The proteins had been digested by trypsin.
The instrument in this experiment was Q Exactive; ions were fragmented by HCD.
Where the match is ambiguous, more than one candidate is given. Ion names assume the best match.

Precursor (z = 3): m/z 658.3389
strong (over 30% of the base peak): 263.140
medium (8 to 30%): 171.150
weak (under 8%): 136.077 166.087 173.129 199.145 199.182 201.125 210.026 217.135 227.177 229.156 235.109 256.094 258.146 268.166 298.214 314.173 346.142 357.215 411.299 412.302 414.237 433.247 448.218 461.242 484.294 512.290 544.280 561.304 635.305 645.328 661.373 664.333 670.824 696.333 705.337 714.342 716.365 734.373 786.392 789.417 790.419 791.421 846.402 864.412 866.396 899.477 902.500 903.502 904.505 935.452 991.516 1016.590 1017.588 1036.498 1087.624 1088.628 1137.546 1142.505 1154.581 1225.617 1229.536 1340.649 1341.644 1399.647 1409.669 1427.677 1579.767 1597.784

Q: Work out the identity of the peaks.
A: 136.077 imm. Y, 166.087 y1, 171.150 a2, 173.129 internal-SL-CO, 199.145 b2, 201.125 internal-SL, 235.109 internal-YA, 258.146 internal-KE, 263.140 y2, 268.166 internal-GIP, 314.173 b3, 433.247 y4, 461.242 b4, 544.280 b5-H2O, 645.328 b6-H2O, 670.824 b12++, 705.337 b13-H2O++, 714.342 b13++, 716.365 b7-H2O, 734.373 b7, 991.516 b9, 1137.546 b10-NH3, 1154.581 b10, 1225.617 b11, 1340.649 b12, 1409.669 b13-H2O, 1427.677 b13, 1579.767 b15-H2O, 1597.784 b15

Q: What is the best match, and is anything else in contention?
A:
- VVDFTTAKEYADSLGIPF | secure

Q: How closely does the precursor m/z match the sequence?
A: theoretical_mz=658.3349; error=+6.0 ppm.

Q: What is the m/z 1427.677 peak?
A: m/z 1427.677 is identified as b13, representing the first 13 residues (VVDFTTAKEYADS), charge 1+.

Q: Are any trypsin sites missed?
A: Yes, 1: after K8.